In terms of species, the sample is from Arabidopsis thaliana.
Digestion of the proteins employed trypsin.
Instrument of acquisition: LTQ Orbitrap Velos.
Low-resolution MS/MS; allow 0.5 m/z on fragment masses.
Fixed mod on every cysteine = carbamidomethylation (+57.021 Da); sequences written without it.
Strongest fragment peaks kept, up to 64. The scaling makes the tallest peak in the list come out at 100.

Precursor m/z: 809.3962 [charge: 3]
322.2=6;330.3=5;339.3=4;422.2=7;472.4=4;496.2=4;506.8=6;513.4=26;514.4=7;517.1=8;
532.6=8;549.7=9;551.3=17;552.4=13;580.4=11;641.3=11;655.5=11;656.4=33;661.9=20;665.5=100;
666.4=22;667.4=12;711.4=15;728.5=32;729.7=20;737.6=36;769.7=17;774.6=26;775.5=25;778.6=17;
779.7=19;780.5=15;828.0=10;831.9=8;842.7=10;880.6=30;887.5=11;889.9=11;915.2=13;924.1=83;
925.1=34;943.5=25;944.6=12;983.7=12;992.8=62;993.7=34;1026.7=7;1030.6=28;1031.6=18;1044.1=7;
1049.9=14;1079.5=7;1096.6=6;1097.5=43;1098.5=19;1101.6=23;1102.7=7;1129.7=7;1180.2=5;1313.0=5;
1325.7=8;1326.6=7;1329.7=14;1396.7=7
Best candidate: SEILHSSNNDPMASGSASQPLKR (very strong)
PTMs: none | Chemical formula: C99H164N32O37S | Precursor error: +0.5 ppm | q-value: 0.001 | Neutral mass: 2425.167 Da
Annotation:
322.2=6 [?];330.3=5 [b3];339.3=4 [?];422.2=7 [?];472.4=4 [y9 2+];496.2=4 [?];506.8=6 [?];513.4=26 [y4];514.4=7 [y4 isotope];517.1=8 [?];
532.6=8 [?];549.7=9 [?];551.3=17 [y11 2+];552.4=13 [?];580.4=11 [b5];641.3=11 [y5];655.5=11 [?];656.4=33 [?];661.9=20 [?];665.5=100 [y13 2+];
666.4=22 [?];667.4=12 [?];711.4=15 [y6-NH3];728.5=32 [y6];729.7=20 [?];737.6=36 [y21 3+];769.7=17 [?];774.6=26 [?];775.5=25 [?];778.6=17 [?];
779.7=19 [?];780.5=15 [?];828.0=10 [y16-H2O 2+];831.9=8 [?];842.7=10 [?];880.6=30 [y17 2+];887.5=11 [?];889.9=11 [?];915.2=13 [?];924.1=83 [y18 2+];
925.1=34 [?];943.5=25 [y9];944.6=12 [y9 isotope];983.7=12 [?];992.8=62 [y19 2+];993.7=34 [?];1026.7=7 [?];1030.6=28 [y10];1031.6=18 [y10 isotope];1044.1=7 [?];
1049.9=14 [?];1079.5=7 [b10-H2O];1096.6=6 [y21-H2O 2+];1097.5=43 [b10];1098.5=19 [b10 isotope];1101.6=23 [y11];1102.7=7 [y11 isotope];1129.7=7 [?];1180.2=5 [?];1313.0=5 [?];
1325.7=8 [b12];1326.6=7 [b12 isotope];1329.7=14 [y13];1396.7=7 [b13]